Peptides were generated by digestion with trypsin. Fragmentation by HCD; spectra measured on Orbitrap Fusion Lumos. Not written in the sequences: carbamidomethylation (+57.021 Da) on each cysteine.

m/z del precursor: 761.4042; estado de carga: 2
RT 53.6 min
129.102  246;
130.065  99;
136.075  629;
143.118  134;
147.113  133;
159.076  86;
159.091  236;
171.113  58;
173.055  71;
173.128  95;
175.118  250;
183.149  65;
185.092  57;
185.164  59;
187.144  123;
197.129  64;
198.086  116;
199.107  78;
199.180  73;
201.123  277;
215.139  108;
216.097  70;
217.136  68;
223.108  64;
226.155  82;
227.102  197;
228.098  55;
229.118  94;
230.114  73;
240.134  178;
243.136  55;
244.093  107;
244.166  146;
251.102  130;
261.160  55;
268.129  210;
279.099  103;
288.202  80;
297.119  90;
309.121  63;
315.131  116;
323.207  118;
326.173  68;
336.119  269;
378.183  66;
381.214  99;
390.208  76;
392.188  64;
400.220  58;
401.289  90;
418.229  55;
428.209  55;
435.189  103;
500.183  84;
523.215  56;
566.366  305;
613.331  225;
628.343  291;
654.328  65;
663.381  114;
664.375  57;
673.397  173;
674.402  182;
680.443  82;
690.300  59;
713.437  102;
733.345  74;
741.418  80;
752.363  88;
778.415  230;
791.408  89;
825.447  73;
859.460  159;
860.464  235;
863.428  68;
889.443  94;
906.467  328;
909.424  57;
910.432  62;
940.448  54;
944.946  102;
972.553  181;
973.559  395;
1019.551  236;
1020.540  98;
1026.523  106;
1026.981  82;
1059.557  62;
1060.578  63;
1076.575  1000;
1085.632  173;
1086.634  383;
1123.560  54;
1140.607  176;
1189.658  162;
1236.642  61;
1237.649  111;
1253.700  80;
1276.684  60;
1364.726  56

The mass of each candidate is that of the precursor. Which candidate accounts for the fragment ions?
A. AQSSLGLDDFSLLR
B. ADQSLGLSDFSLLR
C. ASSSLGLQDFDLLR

C. b and y ions matched to peaks: 3 for A, 4 for B and 11 for C.

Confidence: high
Assigned peaks:
ion	m/z
b2	159.076
y1	175.118
b3-H2O	228.098
y2	288.202
b4-H2O	315.131
y3	401.289
b5-H2O	428.209
y5	663.381
y6	778.415
y7-NH3	889.443
y7	906.467
y8	1019.551
y9-NH3	1059.557
y9	1076.575
y10	1189.658
y11	1276.684